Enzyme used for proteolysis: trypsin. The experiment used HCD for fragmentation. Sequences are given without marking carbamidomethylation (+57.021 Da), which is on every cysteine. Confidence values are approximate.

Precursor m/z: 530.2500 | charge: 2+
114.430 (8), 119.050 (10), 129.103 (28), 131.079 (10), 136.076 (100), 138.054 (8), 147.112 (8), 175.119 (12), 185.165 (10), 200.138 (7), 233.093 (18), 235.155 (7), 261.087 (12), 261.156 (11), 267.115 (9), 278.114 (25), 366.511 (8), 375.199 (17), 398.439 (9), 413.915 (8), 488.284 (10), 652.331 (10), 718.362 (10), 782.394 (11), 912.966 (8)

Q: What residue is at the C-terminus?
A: K = lysine.

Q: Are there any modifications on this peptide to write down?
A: No, none to report.

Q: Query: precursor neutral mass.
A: In daltons, 1058.485, from (m/z − 1.00728) × 2.

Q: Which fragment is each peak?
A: y1 at 147.11, y2 at 261.16, y3 at 375.20, y4 at 488.28, y6 at 782.39, b2 at 278.11, y1-H2O at 129.10, b2-NH3 at 261.09, Imm-Y at 136.08

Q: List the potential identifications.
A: YNMYINNK
Conf.: high

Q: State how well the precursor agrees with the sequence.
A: Theory gives m/z 530.2500; the error is then -0.1 ppm.

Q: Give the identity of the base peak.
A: m/z 136.076 is Imm-Y: the immonium ion of tyrosine.

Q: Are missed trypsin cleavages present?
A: No site was missed.